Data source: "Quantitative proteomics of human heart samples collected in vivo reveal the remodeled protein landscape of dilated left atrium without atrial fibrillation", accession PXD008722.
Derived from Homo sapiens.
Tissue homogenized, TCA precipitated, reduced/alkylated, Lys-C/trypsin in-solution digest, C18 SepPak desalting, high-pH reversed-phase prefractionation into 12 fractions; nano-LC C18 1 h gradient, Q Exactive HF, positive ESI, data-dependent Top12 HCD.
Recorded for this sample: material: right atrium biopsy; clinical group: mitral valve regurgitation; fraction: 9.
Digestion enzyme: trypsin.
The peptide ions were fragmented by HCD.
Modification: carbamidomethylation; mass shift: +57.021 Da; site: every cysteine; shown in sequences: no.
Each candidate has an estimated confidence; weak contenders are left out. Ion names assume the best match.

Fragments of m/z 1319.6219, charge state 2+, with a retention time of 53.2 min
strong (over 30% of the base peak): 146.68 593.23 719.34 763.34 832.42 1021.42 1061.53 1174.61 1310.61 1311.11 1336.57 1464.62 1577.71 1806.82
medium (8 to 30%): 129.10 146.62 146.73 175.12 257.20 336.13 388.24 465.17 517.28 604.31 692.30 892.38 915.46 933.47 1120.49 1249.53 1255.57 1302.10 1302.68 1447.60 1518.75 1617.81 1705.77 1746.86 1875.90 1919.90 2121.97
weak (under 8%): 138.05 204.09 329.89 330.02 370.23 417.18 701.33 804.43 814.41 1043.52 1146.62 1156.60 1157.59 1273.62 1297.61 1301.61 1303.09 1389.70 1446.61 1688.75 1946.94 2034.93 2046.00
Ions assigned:
y_1	175.12
b_2	257.20
b_3-H2O	370.23
b_3	388.24
b_4	517.28
y_4	593.23
b_5	604.31
y_5	692.30
b_6-H2O	701.33
b_6	719.34
y_6	763.34
a_7	804.43
b_7-H2O	814.41
b_7	832.42
y_7	892.38
b_8-H2O	915.46
b_8	933.47
y_8	1021.42
b_9-H2O	1043.52
b_9	1061.53
y_9	1120.49
a_10	1146.62
b_10-H2O	1156.60
b_10-NH3	1157.59
b_10	1174.61
y_10	1249.53
y_21++	1255.57
b_11	1302.68
prec-H2O++	1310.61
prec-NH3++	1311.11
y_11	1336.57
b_12	1389.70
y_12-H2O	1446.61
y_12-NH3	1447.60
y_12	1464.62
b_13	1518.75
y_13	1577.71
b_14	1617.81
y_14-NH3	1688.75
y_14	1705.77
b_15	1746.86
y_15	1806.82
b_16	1875.90
y_16	1919.90
b_17	1946.94
y_17	2034.93
b_18	2046.00
y_18	2121.97
Candidate: KKMESDLTQLQSEVEEAVQ(deam)ECR, probability 0.90
Modified residues: deamidation on Q19 | Elemental formula: C107H180N30O43S2 | Mass error: +1.2 ppm | Bond coverage: 19 of 21 | Species: Homo sapiens | Neutral mass: 2637.229 Da | Residues the ladder does not order: Q19-C21